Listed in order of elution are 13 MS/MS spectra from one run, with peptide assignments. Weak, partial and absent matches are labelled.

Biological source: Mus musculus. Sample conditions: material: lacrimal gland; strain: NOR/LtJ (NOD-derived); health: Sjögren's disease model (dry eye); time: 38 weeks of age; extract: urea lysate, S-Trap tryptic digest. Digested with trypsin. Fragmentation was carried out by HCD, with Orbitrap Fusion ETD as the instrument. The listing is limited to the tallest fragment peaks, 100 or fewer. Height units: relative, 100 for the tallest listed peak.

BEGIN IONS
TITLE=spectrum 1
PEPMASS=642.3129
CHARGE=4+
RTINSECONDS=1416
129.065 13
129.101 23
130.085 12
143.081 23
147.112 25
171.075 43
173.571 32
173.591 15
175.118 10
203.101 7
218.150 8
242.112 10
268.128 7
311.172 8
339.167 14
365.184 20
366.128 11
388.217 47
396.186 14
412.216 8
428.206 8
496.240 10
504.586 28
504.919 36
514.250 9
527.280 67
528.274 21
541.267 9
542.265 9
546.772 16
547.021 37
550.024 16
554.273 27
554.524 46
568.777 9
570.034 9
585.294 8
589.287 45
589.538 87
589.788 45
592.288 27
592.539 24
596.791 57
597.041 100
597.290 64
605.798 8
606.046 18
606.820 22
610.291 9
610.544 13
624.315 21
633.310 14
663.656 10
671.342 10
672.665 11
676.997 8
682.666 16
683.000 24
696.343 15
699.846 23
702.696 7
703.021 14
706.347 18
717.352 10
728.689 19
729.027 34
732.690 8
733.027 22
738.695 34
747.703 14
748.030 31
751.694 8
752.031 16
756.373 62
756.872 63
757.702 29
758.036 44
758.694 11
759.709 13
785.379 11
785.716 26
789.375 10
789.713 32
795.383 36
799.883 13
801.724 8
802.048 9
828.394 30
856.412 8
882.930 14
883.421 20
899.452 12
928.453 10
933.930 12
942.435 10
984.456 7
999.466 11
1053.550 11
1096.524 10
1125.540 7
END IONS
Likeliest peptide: not identified

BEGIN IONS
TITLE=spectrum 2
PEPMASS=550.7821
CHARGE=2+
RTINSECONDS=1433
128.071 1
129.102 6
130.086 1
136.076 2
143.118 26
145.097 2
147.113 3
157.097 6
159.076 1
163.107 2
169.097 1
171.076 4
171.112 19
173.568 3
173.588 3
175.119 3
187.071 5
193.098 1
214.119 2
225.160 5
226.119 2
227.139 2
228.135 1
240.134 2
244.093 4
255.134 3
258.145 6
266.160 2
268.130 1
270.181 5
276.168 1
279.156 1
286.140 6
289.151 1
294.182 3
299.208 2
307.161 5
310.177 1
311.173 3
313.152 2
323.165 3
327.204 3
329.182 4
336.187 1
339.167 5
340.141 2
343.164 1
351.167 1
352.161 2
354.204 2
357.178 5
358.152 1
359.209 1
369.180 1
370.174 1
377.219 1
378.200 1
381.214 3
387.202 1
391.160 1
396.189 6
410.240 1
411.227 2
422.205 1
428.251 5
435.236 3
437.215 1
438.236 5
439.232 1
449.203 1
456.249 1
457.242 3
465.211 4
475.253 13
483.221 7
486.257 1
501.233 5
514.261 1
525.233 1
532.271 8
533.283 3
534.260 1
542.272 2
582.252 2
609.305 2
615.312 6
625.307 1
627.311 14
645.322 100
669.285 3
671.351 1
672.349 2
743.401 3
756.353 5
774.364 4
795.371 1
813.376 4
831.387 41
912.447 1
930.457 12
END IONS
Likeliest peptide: no peptide assigned

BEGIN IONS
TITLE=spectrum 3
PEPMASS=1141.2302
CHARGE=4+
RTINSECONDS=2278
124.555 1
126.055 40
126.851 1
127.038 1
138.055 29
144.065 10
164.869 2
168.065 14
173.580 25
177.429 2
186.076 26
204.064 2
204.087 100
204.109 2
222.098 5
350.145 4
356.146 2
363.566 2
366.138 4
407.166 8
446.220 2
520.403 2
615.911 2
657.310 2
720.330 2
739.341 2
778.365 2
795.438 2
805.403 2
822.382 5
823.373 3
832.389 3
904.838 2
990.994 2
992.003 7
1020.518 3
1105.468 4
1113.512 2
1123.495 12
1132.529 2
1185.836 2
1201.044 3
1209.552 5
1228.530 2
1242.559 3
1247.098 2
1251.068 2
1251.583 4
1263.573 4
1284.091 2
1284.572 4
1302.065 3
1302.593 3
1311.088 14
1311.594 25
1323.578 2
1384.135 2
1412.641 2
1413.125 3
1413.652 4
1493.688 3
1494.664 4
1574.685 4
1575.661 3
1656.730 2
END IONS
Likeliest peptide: no confident match

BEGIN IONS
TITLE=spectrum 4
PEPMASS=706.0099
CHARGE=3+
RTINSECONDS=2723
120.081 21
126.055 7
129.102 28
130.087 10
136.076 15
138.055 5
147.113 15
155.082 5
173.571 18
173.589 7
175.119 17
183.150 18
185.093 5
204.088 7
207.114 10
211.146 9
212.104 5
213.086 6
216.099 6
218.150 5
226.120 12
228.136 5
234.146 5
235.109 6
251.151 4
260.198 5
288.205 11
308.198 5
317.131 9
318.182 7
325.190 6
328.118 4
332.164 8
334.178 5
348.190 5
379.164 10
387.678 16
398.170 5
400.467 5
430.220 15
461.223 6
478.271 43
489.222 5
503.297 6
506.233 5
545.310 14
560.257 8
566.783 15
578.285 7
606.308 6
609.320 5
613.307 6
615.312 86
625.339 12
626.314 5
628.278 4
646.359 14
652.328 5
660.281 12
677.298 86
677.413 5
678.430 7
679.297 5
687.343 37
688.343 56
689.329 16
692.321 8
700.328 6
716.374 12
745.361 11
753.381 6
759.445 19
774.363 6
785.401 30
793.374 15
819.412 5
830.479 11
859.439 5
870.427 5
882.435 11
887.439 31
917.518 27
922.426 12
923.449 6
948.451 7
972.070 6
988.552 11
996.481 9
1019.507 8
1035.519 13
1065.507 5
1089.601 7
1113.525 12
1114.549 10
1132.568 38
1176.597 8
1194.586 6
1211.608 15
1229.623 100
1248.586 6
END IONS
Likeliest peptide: FDKDGNPLPPLETNTENSK 99%
What each peak is:
y(11) 1229.623
b(6) 677.298
y(11)^2 615.312
y(10) 1132.568
b(8) 887.439
y(1)-18 129.102
immonium F 120.081
int(PL-28) 183.150
b(7)^2 387.678
y(7) 793.374
y(11)-18 1211.608
y(1) 147.113
y(10)^2 566.783
y(9) 1035.519
y(8) 922.426
b(6)-17 660.281
b(7)-17^2 379.164
y(10)-18 1114.549
y(1)-17 130.087
int(PL) 211.146
y(6) 692.321
b(11)-18 1176.597
y(5) 578.285
y(11)-18^2 606.308
b(7) 774.363
precursor-17^3 700.328
a(2) 235.109
int(NPL) 325.190
int(TN) 216.099
y(3) 348.190
b(4) 506.233
y(2) 234.146
int(NP) 212.104
a(8) 859.439

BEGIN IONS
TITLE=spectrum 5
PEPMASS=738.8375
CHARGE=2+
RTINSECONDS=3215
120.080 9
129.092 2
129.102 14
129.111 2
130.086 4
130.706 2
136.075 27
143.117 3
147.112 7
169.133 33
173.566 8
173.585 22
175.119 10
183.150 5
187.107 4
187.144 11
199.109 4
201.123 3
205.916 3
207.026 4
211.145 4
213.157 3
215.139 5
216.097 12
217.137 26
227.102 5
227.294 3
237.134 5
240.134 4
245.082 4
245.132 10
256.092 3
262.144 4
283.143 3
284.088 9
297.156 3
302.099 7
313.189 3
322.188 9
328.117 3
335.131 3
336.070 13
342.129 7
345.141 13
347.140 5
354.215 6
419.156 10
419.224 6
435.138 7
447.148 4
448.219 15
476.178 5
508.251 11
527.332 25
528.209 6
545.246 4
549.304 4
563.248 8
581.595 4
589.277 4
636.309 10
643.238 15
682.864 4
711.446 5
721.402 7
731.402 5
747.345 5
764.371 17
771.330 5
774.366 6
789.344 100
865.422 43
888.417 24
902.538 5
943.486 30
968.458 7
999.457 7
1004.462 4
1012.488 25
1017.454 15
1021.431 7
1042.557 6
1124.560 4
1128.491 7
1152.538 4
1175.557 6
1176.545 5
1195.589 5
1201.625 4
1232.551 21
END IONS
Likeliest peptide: GC[Methylthio]EVVPDVNVSGQK 70%
What each peak is:
y(9) 943.486
y(1)-18 129.102
b(3) 336.070
b(4) 435.138
y(1) 147.112
y(4) 419.224
y(10) 1042.557
y(7) 731.402
y(1)-17 130.086
b(2) 207.026

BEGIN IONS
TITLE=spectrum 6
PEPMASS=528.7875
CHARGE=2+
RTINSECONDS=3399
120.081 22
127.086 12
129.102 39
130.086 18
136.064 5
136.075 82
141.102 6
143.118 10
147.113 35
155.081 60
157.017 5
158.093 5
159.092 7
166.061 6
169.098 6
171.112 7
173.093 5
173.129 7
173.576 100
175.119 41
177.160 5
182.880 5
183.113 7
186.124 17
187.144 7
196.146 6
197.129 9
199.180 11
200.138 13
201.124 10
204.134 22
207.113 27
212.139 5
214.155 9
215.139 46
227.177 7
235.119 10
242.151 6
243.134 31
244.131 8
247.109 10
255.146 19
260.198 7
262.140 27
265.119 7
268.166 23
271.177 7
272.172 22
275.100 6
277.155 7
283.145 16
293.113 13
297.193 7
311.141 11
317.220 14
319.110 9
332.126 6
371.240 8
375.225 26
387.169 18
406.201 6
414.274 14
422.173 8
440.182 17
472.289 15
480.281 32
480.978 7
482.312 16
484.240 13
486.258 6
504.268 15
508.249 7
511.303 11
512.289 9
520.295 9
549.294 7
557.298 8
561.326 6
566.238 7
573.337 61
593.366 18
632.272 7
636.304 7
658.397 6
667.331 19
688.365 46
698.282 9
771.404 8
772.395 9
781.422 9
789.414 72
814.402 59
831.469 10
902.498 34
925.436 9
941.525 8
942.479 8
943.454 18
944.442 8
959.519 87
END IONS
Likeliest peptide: GPALAIQSGDK 45%
What each peak is:
b(2) 155.081
y(1)-18 129.102
y(1) 147.113
y(9) 902.498
y(2) 262.140
y(1)-17 130.086
a(2) 127.086
y(8) 831.469
y(2)-18 244.131
y(4) 406.201
Another precursor seems to contribute: IEFYELDK (2+), giving b(2) 243.134, y(3) 375.225, y(4) 504.268, y(5) 667.331, y(6) 814.402

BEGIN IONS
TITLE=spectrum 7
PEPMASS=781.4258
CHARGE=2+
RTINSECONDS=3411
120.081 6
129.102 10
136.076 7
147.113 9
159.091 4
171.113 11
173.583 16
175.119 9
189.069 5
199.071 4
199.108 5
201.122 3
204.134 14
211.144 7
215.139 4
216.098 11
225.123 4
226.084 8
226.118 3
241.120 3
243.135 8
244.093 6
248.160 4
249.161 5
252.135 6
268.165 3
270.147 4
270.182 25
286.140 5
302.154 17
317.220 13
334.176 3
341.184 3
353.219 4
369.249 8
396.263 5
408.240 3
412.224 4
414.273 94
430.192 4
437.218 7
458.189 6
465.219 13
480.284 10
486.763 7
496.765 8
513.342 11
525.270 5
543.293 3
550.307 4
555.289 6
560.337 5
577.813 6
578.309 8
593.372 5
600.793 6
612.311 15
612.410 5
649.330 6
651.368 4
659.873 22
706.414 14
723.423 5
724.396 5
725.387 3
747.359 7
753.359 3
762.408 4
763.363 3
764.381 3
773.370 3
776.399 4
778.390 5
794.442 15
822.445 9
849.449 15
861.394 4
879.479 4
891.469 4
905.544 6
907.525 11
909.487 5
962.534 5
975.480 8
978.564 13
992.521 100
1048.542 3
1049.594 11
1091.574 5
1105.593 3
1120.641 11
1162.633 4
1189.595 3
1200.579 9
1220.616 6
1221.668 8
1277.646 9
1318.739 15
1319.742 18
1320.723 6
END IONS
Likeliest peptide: no peptide assigned

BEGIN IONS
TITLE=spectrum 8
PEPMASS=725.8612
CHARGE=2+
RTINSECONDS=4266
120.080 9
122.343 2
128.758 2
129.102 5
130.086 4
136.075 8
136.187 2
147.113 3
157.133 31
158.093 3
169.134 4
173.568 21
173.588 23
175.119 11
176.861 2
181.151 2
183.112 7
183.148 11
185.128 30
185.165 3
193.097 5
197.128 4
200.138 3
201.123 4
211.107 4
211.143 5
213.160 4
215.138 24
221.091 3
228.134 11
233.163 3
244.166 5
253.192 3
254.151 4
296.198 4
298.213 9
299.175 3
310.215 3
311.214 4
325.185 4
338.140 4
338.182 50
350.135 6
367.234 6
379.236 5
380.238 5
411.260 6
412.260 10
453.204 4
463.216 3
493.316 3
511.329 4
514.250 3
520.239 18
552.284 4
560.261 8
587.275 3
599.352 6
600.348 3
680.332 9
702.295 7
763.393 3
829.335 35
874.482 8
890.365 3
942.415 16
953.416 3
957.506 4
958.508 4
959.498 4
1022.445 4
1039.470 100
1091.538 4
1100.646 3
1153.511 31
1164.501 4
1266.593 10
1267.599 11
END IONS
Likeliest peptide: AILNPLC[Methylthio]QVDYR 99%
What each peak is:
y(8) 1039.470
y(2) 338.182
y(6) 829.335
a(2) 157.133
y(9) 1153.511
b(2) 185.128
y(8)^2 520.239
y(7) 942.415
y(1) 175.119
int(LN) 228.134
y(10) iso1 1267.599
int(PL-28) 183.148
y(10) 1266.593
b(4) 412.260
y(5) 680.332
b(3) 298.213
immonium Y 136.075
int(PLC[Methylthio]QVD) 702.295
int(PL) 211.143
y(4) 552.284
y(8)-17 1022.445
y(3) 453.204
int(LNP) 325.185
int(LN-28) 200.138
y(1)-17 158.093
Another precursor seems to contribute: GYELLFQPEVVR (2+), giving b(2) 221.091, b(3) 350.135, b(4) 463.216, y(5) 599.352, y(7) 874.482, y(9) 1100.646

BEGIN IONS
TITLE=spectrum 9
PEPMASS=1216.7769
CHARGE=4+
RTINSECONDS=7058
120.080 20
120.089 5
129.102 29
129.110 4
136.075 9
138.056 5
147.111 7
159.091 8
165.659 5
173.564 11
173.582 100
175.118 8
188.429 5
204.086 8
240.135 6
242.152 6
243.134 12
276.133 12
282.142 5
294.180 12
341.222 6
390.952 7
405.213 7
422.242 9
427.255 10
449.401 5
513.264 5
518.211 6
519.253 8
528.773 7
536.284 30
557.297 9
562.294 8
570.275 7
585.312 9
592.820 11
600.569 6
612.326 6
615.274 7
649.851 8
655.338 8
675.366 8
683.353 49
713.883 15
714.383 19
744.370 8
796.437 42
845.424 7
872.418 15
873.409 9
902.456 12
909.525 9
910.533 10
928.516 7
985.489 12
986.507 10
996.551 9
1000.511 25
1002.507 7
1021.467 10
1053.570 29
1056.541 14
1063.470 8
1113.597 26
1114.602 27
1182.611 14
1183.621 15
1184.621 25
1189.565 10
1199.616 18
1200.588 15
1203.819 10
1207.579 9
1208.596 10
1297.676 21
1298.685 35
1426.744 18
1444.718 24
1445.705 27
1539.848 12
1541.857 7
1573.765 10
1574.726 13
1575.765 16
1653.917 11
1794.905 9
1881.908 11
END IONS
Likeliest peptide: not identified
Part of the spectrum fits: KPPTFGDASVIALELLNSGYEFDEGSIIFNQFK (3+), giving y(1) 147.111, y(2) 294.180, y(3) 422.242, y(4) 536.284, y(5) 683.353, y(6) 796.437, y(7) 909.525, y(8) 996.551, b(10) 1000.511, y(9) 1053.570, b(11) 1113.597, y(10) 1182.611, y(12) 1444.718, b(15) 1539.848

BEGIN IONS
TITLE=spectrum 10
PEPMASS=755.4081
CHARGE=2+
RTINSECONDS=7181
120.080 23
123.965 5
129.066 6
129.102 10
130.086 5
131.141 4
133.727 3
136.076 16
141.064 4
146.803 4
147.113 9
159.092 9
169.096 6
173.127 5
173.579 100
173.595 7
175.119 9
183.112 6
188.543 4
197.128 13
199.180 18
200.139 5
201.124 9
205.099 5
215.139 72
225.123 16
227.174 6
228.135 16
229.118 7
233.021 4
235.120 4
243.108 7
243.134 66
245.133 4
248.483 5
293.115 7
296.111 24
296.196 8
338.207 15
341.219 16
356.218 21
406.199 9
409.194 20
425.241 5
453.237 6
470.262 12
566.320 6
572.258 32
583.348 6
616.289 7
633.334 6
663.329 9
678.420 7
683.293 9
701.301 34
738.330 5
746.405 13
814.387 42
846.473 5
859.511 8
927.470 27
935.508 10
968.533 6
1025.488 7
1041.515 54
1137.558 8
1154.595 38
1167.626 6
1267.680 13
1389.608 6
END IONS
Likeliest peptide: ELLLNLIEYLC[Methylthio]K 99%
What each peak is:
a(2) 215.139
b(2) 243.134
y(8) 1041.515
y(6) 814.387
y(9) 1154.595
y(5) 701.301
y(4) 572.258
y(7) 927.470
y(2) 296.111
b(3) 356.218
y(3) 409.194
int(LL-28) 199.180
immonium Y 136.076
int(LLN) 341.219
int(LN) 228.135
b(2)-18 225.123
b(3)-18 338.207
precursor-18^2 746.405
y(10) 1267.680
int(NLIE) 470.262
y(1)-18 129.102
int(IEY) 406.199
y(1) 147.113
y(5)-18 683.293
int(EY) 293.115
b(6)-18 678.420
int(LL) 227.174
b(5) 583.348
b(5)-17 566.320
y(1)-17 130.086
int(LN-28) 200.139

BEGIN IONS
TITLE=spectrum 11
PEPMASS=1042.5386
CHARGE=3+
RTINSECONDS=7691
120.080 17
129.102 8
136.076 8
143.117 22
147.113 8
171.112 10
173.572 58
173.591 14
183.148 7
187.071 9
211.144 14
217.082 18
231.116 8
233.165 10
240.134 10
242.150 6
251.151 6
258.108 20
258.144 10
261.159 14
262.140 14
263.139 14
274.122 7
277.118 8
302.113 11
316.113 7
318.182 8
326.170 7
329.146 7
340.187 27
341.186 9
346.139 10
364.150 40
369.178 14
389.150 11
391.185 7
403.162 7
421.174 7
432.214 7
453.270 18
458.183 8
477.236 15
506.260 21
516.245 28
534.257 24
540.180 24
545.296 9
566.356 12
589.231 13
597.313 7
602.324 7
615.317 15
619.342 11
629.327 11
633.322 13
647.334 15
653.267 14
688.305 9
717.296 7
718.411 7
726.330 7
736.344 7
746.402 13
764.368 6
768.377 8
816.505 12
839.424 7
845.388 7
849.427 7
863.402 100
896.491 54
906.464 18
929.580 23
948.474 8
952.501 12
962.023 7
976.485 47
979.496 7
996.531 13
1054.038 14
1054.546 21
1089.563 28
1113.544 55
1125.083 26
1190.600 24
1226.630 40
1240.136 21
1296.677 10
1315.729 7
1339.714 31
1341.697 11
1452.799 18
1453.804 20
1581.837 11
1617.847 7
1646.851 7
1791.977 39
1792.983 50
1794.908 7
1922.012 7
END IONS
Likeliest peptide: GISEFIVMAADAEPLEIILHLPLLC[Methylthio]EDK 99%
What each peak is:
y(7) 863.402
y(9) 1113.544
y(15)^2 896.491
y(15) iso1 1792.983
y(8) 976.485
int(SEF) 364.150
y(10) 1226.630
y(15) 1791.977
y(11) 1339.714
b(5)-18 516.245
y(19)^2 1089.563
int(EPL) 340.187
y(20)^2 1125.083
y(21)^2 1190.600
b(5) 534.257
y(4) 540.180
a(2) 143.117
y(18)^2 iso1 1054.546
a(5) 506.260
y(22)^2 1240.136
y(12) iso1 1453.804
int(AAD) 258.108
int(PLEI) 453.270
y(12) 1452.799
int(SE) 217.082
immonium F 120.080
int(ISEF) 477.236
b(6) 647.334
int(FI) 261.159
y(2) 262.140
y(18)^2 1054.038
int(PL) 211.144
y(5) 653.267
b(4)-18 369.178
y(17)^2 996.531
b(7) 746.402
int(PLEII) 566.356
y(16)-17^2 952.501
b(6)-18 629.327
a(6) 619.342
y(13) 1581.837
int(MAAD) 389.150
b(3) 258.144
b(2) 171.112
int(SEF-18) 346.139
y(23)^2 1296.677
int(FI-28) 233.165
b(3)-18 240.134
int(AD) 187.071
y(1)-18 129.102
y(1) 147.113
int(VM) 231.116
int(EF) 277.118
int(PL-28) 183.148
y(3) 391.185
int(DAE) 316.113
int(AADA) 329.146
y(7)-18 845.388
int(MAA) 274.122
int(PLLC[Methylthio]ED) 717.296
a(7) 718.411
int(LH) 251.151

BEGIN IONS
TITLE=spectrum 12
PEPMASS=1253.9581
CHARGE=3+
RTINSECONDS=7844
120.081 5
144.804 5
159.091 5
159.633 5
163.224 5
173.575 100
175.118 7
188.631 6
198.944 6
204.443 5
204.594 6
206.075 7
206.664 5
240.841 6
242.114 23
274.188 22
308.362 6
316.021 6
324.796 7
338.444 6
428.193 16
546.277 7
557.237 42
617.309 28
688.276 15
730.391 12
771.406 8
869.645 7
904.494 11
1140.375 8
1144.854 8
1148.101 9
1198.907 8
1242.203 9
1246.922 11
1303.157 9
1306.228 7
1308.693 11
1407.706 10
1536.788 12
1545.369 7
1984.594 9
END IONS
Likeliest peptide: [Acetyl]-AQWEMLQNLDSLFLDQLHQVYSQSILPMDVR 90%
What each peak is:
b(4) 557.237
y(5) 617.309
b(2) 242.114
y(2) 274.188
b(3) 428.193
b(5) 688.276
y(6) 730.391
y(26)^2 1536.788
y(1) 175.118
immonium F 120.081
immonium W 159.091

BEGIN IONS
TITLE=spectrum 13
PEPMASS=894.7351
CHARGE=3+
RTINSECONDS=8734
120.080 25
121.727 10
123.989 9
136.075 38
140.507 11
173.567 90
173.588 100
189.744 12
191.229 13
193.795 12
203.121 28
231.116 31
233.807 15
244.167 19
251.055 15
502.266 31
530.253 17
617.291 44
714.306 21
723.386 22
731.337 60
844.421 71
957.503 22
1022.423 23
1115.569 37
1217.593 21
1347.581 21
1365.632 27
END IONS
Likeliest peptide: no reliable match